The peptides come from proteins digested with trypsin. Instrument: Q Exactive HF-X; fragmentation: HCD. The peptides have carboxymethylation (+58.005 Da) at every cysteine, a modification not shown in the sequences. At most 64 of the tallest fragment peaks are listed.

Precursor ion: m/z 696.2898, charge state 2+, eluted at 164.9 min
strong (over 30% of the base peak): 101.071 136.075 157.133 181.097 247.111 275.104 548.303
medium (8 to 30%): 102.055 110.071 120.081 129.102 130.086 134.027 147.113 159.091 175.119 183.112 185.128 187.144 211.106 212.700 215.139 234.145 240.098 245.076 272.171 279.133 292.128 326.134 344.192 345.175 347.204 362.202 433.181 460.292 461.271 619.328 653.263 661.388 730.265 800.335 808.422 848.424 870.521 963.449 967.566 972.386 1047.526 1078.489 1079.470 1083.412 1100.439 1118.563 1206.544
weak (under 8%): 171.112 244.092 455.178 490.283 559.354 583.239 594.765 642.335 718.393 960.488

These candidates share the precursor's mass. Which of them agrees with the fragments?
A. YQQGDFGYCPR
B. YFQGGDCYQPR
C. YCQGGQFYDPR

Select A (YQQGDFGYCPR).

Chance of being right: 0.99
Peak identities:
Q immonium 101.071
F immonium 120.081
Y immonium 136.075
y1 175.119
y2 272.171
b2-NH3 275.104
b2 292.128
y3 433.181
y5 653.263
y6 800.335
y8 972.386
y9-NH3 1083.412
y9 1100.439
Likely also present: CIASNQVETLEK (2+, m/z 696.84): y1 147.113, y4 490.283, y5 619.328, y6 718.393, y9 1047.526, y10 1118.563